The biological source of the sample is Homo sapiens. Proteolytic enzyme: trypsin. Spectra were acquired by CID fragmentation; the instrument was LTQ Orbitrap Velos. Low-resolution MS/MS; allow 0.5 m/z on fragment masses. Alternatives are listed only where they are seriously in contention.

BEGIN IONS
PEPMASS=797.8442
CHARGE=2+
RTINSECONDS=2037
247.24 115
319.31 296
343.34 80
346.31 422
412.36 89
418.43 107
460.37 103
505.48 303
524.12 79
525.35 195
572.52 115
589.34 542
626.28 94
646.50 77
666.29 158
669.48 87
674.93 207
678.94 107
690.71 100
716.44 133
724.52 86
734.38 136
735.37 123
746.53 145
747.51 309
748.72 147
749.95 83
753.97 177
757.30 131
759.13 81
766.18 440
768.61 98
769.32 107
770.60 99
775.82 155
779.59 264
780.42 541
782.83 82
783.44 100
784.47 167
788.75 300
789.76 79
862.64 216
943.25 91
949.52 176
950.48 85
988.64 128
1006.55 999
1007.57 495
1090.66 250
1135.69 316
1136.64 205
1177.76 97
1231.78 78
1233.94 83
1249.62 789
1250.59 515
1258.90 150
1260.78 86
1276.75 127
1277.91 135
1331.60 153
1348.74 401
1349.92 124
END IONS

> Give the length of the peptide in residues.
15 residues long.

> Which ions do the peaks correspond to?
319.31: y2
418.43: y3
505.48: y4
747.51: y7
862.64: y8
949.52: y9
1006.55: y10
1135.69: y11
1249.62: y12
1348.74: y13
674.93: y13^2
724.52: y14^2
247.24: b2
346.31: b3
460.37: b4
589.34: b5
646.50: b6
1090.66: b11
1177.76: b12
1276.75: b13
1231.78: y12-18
716.44: b7-17
788.75: parent-18^2
950.48: y9 M+1
1007.57: y10 M+1
1136.64: y11 M+1
1250.59: y12 M+1
1349.92: y13 M+1

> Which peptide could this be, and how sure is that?
#1 M[Oxidation]VVNEGSDGGQSVYH, 99%

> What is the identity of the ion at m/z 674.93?
Identity of m/z 674.93: y13^2 - the last 13 residues (VNEGSDGGQSVYH), charge 2+.

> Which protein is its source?
Adenosine 5'-monophosphoramidase HINT1 (HINT1, P49773), residues 96 to 110.